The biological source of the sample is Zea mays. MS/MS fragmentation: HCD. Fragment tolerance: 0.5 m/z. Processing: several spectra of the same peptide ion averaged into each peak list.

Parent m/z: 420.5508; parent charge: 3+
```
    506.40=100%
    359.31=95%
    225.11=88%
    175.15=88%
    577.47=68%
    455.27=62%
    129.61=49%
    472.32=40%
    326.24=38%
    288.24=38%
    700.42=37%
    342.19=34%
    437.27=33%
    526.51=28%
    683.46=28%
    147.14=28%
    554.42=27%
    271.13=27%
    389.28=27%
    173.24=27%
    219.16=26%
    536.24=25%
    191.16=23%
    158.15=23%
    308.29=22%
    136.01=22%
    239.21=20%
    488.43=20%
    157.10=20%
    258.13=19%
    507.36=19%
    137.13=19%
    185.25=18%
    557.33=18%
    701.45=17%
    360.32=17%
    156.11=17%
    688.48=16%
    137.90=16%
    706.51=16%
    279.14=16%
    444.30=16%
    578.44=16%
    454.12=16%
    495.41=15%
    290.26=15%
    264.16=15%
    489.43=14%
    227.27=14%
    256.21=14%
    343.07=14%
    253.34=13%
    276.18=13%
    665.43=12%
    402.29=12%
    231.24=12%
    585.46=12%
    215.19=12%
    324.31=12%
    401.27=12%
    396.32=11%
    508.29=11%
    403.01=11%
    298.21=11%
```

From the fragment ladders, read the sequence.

The precursor ion (m/z 420.5508, charge 3+) has a neutral mass of 1258.631 Da.

y-ion ladder, read starting at the C-terminus, from H2O plus a proton (19.018):
y1 175.15: +156.13 = R
y2 288.24: +113.09 = L/I
y3 359.31: +71.07 = A
y4 506.40: +147.09 = F
y5 577.47: +71.07 = A
y6 706.51: +129.04 = E
Final y -> MH+: 553.13 = an unassigned stretch

b series, N-terminal residue first, counted from a proton (1.007):
b2 225.11: +224.10 = tentatively H + S, order unknown
b3 326.24: +101.13 = T
b4 455.27: +129.03 = E
b5 554.42: +99.15 = V
b6 683.46: +129.04 = E

Sequence with mass gaps: <gap 224.10>TEVEAFALR. Mass does not tell L from I, so L stands for either.

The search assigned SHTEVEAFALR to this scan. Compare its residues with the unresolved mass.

- SH: calculated 224.091, observed 224.10
Total: 1258.631 Da calculated, 1258.631 Da from the precursor.

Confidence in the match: 99%
Annotation:
y1-17	158.15
y1	175.15
b2	225.11
y2	288.24
a3	298.21
b3	326.24
b6^2	342.19
y3	359.31
y3 iso1	360.32
b4-18	437.27
b4	455.27
y4-18	488.43
y4	506.40
y4 iso1	507.36
b5	554.42
y5	577.47
y5 iso1	578.44
b6	683.46
y6	706.51